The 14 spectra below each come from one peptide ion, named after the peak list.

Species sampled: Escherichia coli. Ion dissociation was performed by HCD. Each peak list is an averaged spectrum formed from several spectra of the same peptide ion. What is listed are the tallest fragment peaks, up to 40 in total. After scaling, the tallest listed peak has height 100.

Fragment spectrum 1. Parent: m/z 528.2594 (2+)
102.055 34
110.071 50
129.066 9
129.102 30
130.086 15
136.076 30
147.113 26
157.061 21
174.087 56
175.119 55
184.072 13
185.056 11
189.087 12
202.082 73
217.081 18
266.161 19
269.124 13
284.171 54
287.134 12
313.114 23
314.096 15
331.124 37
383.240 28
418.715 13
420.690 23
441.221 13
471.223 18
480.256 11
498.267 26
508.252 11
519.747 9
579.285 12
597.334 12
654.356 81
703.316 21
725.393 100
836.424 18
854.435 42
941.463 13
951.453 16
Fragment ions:
y1: 147.113
y2: 284.171
y3: 383.240
y4: 498.267
y5: 597.334
y6: 654.356
y7: 725.393
y8: 854.435
y9: 941.463
b2: 202.082
b3: 331.124
y1-H2O: 129.102
y1-NH3: 130.086
y2-H2O: 266.161
y4-H2O: 480.256
y8-H2O: 836.424
y8-H2O++: 418.715
b2-H2O: 184.072
b2-NH3: 185.056
b3-H2O: 313.114
b3-NH3: 314.096
a2: 174.087
precursor-NH3++: 519.747
int(AG): 129.066
int(SE-CO): 189.087
int(SE): 217.081
immonium E: 102.055
immonium H: 110.071
Hits:
#1 NSEAGVDVHK | 0.99
Chemical formula: C43H70N14O17
Calculated mass: 1054.5043 Da
Stretches of unproven order: none

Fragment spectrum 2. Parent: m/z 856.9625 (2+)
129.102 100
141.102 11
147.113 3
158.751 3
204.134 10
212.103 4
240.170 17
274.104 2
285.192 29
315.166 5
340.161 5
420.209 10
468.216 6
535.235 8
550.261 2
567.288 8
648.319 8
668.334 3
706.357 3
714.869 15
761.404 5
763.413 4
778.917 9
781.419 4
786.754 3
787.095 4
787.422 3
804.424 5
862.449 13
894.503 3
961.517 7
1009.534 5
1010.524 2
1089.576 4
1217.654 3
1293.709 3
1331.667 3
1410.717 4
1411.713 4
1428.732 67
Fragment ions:
y1: 147.113
y2: 204.134
y4: 420.209
y5: 535.235
y6: 648.319
y7: 761.404
y8: 862.449
y9: 961.517
y10: 1089.576
y12: 1331.667
y13: 1428.732
y13++: 714.869
y14++: 778.917
b2: 285.192
b11: 1293.709
y3-H2O: 315.166
y13-H2O: 1410.717
y13-NH3: 1411.713
y13-NH3++: 706.357
a1: 129.102
int(PN): 212.103
int(SEG): 274.104
int(PNQ): 340.161
int(PNQQ): 468.216
int(PNQQV): 567.288
int(PNQQVT): 668.334
Hits:
#1 (cam)-VKPNQQVTIIDSEGK | 0.90
#2 VK(cam)PNQQVTIIDSEGK | 0.10
The peaks do not settle the modification site.
Chemical formula: C73H125N21O26
Calculated mass: 1711.9105 Da
Organism: Escherichia coli
Stretches of unproven order: N4-Q5, S12-E13

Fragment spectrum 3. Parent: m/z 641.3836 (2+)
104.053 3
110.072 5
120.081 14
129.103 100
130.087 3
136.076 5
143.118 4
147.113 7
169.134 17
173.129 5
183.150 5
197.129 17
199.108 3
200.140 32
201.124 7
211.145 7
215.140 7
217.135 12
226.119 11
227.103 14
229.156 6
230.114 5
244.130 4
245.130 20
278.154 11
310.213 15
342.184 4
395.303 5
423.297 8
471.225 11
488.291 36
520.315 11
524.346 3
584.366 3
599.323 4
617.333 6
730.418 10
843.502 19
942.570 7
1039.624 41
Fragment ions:
y1: 147.113
y2: 278.154
y4: 488.291
y5: 617.333
y6: 730.418
y7: 843.502
y8: 942.570
y9: 1039.624
y9++: 520.315
y10++: 584.366
y1-H2O: 129.103
y1-NH3: 130.087
y5-H2O: 599.323
b2-NH3: 226.119
int(PVL): 310.213
int(PIM): 342.184
int(PVLL): 423.297
int(EPIM): 471.225
immonium M: 104.053
Hits:
#1 (carb)-AKPVLLEPIMK | 0.85
#2 AK(carb)PVLLEPIMK | 0.10
The peaks do not settle the modification site.
Chemical formula: C59H104N14O15S
Calculated mass: 1280.7526 Da
Organism: Escherichia coli
Stretches of unproven order: P8-I9

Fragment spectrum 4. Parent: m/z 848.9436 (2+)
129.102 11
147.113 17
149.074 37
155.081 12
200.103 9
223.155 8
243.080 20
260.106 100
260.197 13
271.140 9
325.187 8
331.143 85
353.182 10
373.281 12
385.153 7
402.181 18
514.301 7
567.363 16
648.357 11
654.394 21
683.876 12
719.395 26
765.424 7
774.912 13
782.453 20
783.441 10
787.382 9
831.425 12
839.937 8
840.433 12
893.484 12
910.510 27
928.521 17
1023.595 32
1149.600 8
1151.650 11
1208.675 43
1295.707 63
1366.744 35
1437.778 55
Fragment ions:
y1: 147.113
y2: 260.197
y3: 373.281
y4: 567.363
y5: 654.394
y6: 782.453
y7: 910.510
y8: 1023.595
y9: 1151.650
y10: 1208.675
y11: 1295.707
y11++: 648.357
y12: 1366.744
y12++: 683.876
y13: 1437.778
y13++: 719.395
b2: 260.106
b3: 331.143
b4: 402.181
b8: 787.382
y1-H2O: 129.102
y6-NH3: 765.424
y7-NH3: 893.484
y14-NH3++: 774.912
b2-NH3: 243.080
b4-NH3: 385.153
precursor-H2O++: 839.937
precursor-NH3++: 840.433
int(QA): 200.103
int(QAA): 271.140
Hits:
#1 MQAASGQLQQSH(cam)LLK | 0.99
Chemical formula: C71H121N23O23S
Calculated mass: 1695.8726 Da
Organism: Escherichia coli
Stretches of unproven order: M1-Q2

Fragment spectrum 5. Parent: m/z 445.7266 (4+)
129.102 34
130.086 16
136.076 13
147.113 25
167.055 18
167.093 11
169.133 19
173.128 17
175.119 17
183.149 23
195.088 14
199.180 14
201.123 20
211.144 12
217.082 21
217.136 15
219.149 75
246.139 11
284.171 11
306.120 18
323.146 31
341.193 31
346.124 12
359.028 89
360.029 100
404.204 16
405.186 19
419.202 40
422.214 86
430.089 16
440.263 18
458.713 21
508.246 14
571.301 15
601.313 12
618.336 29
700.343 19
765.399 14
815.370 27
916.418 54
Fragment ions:
y1: 147.113
y2: 284.171
y3: 341.193
y4: 440.263
y5: 571.301
y6: 700.343
y7: 815.370
y8: 916.418
y8++: 458.713
y9++: 508.246
b2: 323.146
b3: 422.214
b5: 618.336
b6: 765.399
y1-H2O: 129.102
y1-NH3: 130.086
b2-NH3: 306.120
b3-H2O: 404.204
b3-NH3: 405.186
b5-NH3: 601.313
int(GH-CO): 167.093
int(VT-CO): 173.128
int(GH): 195.088
int(VT): 201.123
int(TD): 217.082
int(TDE): 346.124
Hits:
#1 QH(cam)VPVFVTDEMVGHK | 0.90
#2 (cam)-QHVPVFVTDEMVGHK | 0.05
The peaks do not settle the modification site.
Chemical formula: C79H122N22O23S
Calculated mass: 1778.8774 Da
Organism: Escherichia coli
Stretches of unproven order: Q1-H2, P4-V5

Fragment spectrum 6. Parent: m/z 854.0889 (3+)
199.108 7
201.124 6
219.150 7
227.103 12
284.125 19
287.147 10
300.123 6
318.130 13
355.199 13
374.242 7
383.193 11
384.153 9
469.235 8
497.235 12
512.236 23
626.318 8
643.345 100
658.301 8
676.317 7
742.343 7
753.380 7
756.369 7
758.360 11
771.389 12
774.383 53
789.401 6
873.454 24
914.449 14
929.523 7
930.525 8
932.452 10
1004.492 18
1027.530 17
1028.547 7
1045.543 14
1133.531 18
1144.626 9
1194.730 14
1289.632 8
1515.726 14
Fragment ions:
y3: 374.242
y6: 643.345
y7: 774.383
y8: 873.454
y9: 1004.492
y10: 1133.531
y12: 1289.632
y14: 1515.726
y14++: 758.360
b3: 318.130
b7: 676.317
b8: 789.401
b9: 932.452
b10: 1045.543
y6-NH3: 626.318
y7-H2O: 756.369
b3-H2O: 300.123
b7-H2O: 658.301
b8-H2O: 771.389
b9-H2O: 914.449
b10-H2O: 1027.530
int(PE-CO): 199.108
int(VT): 201.124
int(PE): 227.103
int(PEG): 284.125
int(PEGV): 383.193
int(PGDN): 384.153
int(PGDNI): 497.235
int(PEGVE): 512.236
b10-H2O isotope: 1028.547
Hits:
#1 TTDVTGTIE(me)LPEGVEMVMPGDNIK | 0.99
Chemical formula: C109H182N26O40S2
Calculated mass: 2559.2448 Da
Stretches of unproven order: T1-D3, V4-T7, P11-E12, G13-V14, P19-D21, N22-K24

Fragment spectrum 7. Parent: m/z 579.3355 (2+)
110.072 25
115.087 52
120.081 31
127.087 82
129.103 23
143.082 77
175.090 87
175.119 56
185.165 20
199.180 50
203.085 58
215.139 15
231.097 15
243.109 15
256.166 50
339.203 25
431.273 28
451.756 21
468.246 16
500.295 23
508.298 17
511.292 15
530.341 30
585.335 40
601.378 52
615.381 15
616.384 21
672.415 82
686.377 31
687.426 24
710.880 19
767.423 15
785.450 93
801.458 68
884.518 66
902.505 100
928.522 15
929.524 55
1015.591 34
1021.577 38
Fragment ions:
y1: 175.119
y4: 431.273
y5: 530.341
y6: 601.378
y7: 672.415
y8: 801.458
y9: 902.505
y9++: 451.756
y10: 1015.591
y10++: 508.298
b1: 143.082
b2: 256.166
b3-H2O: 339.203
b4-H2O: 468.246
a1: 115.087
int(LT): 215.139
int(TE): 231.097
Hits:
#1 (carb)-VLTEAAVAGKR | 0.99
Chemical formula: C49H88N16O16
Calculated mass: 1156.6564 Da
Organism: Escherichia coli
Stretches of unproven order: A8-K10

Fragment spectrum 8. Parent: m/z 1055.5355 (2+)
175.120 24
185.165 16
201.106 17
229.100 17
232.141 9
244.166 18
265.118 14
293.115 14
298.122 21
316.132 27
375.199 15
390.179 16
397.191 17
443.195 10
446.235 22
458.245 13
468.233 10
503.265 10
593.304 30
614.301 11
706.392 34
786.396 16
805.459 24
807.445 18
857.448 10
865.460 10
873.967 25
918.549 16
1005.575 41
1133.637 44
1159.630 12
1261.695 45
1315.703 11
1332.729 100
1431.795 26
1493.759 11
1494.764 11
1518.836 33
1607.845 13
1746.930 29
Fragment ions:
y1: 175.120
y3: 375.199
y4: 446.235
y5: 593.304
y6: 706.392
y7: 805.459
y8: 918.549
y9: 1005.575
y10: 1133.637
y11: 1261.695
y12: 1332.729
y13: 1431.795
y14: 1518.836
y16: 1746.930
y16++: 873.967
b2: 293.115
y12-NH3: 1315.703
y16-NH3++: 865.460
b4-H2O: 443.195
a2: 265.118
int(PM-CO): 201.106
int(PM): 229.100
int(PMS-H2O): 298.122
int(PMS): 316.132
int(PMSVAQ): 614.301
Hits:
#1 Q(deam)YAPMSVAQQSLVLFAAER | 0.99
Chemical formula: C94H148N24O29S
Calculated mass: 2109.0565 Da
Organism: Escherichia coli
Stretches of unproven order: Q1-Y2, P4-M5, A17-E18

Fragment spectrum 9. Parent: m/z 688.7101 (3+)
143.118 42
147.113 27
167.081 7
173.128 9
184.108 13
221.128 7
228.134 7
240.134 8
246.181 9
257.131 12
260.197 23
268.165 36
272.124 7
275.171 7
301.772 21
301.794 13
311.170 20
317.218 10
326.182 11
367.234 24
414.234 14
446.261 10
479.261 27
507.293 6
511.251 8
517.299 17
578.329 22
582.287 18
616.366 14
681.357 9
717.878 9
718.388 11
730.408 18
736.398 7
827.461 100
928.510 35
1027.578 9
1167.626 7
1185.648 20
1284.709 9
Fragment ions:
y1: 147.113
y2: 246.181
y3: 317.218
y4: 446.261
y5: 517.299
y6: 616.366
y7: 730.408
y8: 827.461
y8++: 414.234
y9: 928.510
y10: 1027.578
y12: 1185.648
y13: 1284.709
y12-H2O: 1167.626
a2: 143.118
int(PK(ac)): 268.165
int(AEA): 272.124
int(PNV): 311.170
int(PK(ac)V): 367.234
int(PNPK(ac)): 479.261
int(PNVAE): 511.251
int(PNPK(ac)V): 578.329
int(PNVAEA): 582.287
Hits:
#1 GLMPNPK(ac)VGTVTPNVAEAVK | 0.95
Chemical formula: C91H154N24O28S
Calculated mass: 2063.1085 Da
Organism: Escherichia coli
Stretches of unproven order: G1-K7, G9-T10

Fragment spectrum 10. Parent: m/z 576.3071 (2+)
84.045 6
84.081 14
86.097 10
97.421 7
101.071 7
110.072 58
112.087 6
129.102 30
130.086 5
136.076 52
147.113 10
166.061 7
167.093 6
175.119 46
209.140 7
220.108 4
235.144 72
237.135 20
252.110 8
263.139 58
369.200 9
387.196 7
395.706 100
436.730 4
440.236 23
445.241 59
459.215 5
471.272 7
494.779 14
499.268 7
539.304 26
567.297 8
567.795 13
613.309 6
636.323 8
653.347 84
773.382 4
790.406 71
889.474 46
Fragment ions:
y1: 175.119
y2: 369.200
y3: 440.236
y4: 539.304
y5: 653.347
y6: 790.406
y6++: 395.706
y7: 889.474
y7++: 445.241
y8++: 494.779
b2: 263.139
b4: 499.268
b5: 613.309
y5-NH3: 636.323
y6-NH3: 773.382
y6-NH3++: 387.196
y7-NH3++: 436.730
a2: 235.144
a4: 471.272
precursor-H2O++: 567.297
precursor-NH3++: 567.795
int(VH-CO): 209.140
int(VH): 237.135
int(HN): 252.110
immonium H: 110.072
immonium R-NH3: 112.087
immonium Y: 136.076
Hits:
#1 YVVHNVAH(cam)R | 0.99
Chemical formula: C51H78N18O13
Calculated mass: 1150.5996 Da
Organism: Escherichia coli
Stretches of unproven order: none

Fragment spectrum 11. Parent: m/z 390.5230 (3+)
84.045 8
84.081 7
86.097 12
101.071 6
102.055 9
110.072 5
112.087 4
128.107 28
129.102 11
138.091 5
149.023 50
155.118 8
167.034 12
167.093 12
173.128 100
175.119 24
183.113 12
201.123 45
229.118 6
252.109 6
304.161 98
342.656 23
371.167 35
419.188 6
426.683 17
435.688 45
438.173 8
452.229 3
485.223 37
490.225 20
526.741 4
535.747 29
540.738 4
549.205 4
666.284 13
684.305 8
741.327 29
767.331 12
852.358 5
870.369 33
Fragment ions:
y1: 175.119
y2: 304.161
y3: 419.188
y4: 490.225
y5: 684.305
y5++: 342.656
y6: 741.327
y6++: 371.167
y7: 870.369
y7++: 435.688
y8++: 485.223
y9++: 535.747
b2: 201.123
y7-H2O: 852.358
y7-H2O++: 426.683
y9-H2O++: 526.741
b2-H2O: 183.113
a2: 173.128
int(VE): 229.118
int(GH(cam)): 252.109
int(GH(cam)AD): 438.173
immonium E-H2O: 84.045
immonium E: 102.055
immonium H: 110.072
immonium R-NH3: 112.087
Hits:
#1 VTVEGH(cam)ADER | 0.99
Chemical formula: C47H76N16O19
Calculated mass: 1168.5473 Da
Organism: Escherichia coli
Stretches of unproven order: none

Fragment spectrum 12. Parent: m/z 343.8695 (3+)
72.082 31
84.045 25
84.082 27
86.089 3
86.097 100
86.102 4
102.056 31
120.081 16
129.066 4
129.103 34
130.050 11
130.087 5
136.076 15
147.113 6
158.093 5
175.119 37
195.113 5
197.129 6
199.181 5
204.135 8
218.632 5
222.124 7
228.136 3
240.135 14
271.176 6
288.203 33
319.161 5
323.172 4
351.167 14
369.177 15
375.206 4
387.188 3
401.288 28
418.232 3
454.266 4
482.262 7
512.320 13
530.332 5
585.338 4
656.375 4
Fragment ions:
y1: 175.119
y2: 288.203
y3: 401.288
y4: 530.332
b3: 387.188
y1-NH3: 158.093
y2-NH3: 271.176
y4-H2O: 512.320
b2-H2O: 240.135
b3-H2O: 369.177
b4-H2O: 482.262
a1: 102.056
immonium E-H2O: 84.045
immonium K-NH3: 84.082
immonium L/I: 86.097
Hits:
#1 EKELELIR | 0.99
Chemical formula: C45H80N12O15
Calculated mass: 1028.5866 Da
Organism: Escherichia coli
Stretches of unproven order: E1-E3

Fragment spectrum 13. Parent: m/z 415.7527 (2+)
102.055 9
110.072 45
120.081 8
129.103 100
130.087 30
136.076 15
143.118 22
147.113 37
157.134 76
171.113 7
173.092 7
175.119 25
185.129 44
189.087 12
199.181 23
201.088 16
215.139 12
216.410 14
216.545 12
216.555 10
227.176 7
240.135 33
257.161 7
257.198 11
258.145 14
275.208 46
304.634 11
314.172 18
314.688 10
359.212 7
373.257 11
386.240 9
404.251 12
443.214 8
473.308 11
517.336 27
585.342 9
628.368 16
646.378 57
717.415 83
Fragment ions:
y1: 147.113
y2: 275.208
y3: 404.251
y4: 517.336
y5: 646.378
y6: 717.415
y6++: 359.212
b2: 185.129
b3: 314.172
y1-H2O: 129.103
y1-NH3: 130.087
y2-H2O: 257.198
y3-H2O: 386.240
y5-H2O: 628.368
y5-H2O++: 314.688
a2: 157.134
int(AE-CO): 173.092
int(AE): 201.088
int(EK-H2O): 240.135
int(EK): 258.145
int(AELE): 443.214
immonium E: 102.055
Hits:
#1 LAELEKK | 0.99
Chemical formula: C37H67N9O12
Calculated mass: 829.4909 Da
Stretches of unproven order: none

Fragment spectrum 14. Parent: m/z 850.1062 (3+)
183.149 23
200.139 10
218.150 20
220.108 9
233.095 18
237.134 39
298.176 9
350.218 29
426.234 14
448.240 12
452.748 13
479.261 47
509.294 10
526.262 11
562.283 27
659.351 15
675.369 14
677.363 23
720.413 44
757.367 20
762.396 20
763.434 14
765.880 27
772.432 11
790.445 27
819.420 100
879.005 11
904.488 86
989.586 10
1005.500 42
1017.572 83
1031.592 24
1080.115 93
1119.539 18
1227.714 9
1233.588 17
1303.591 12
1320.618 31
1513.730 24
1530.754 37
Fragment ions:
y2: 218.150
y4: 448.240
y5: 562.283
y6: 675.369
y7: 762.396
y8: 819.420
y9: 1005.500
y10: 1119.539
b2: 237.134
b3: 350.218
b4: 479.261
b6: 677.363
b7: 790.445
b8: 904.488
b8++: 452.748
b9: 1017.572
b9++: 509.294
b11: 1227.714
y2-H2O: 200.139
y12-H2O: 1303.591
y14-H2O: 1513.730
y14-H2O++: 757.367
b6-H2O: 659.351
a9: 989.586
int(PLS): 298.176
int(PTIN): 426.234
Hits:
#1 VHLEPTINLPLSN(deam)NWGSINTEAK | 0.85
#2 VHLEPTINLPLSNN(deam)WGSINTEAK | 0.10
The peaks do not settle the modification site.
Chemical formula: C113H178N30O37
Calculated mass: 2547.2969 Da
Organism: Escherichia coli
Stretches of unproven order: V1-H2, P5-T6, P10-L11, S12-N13, T20-E21, A22-K23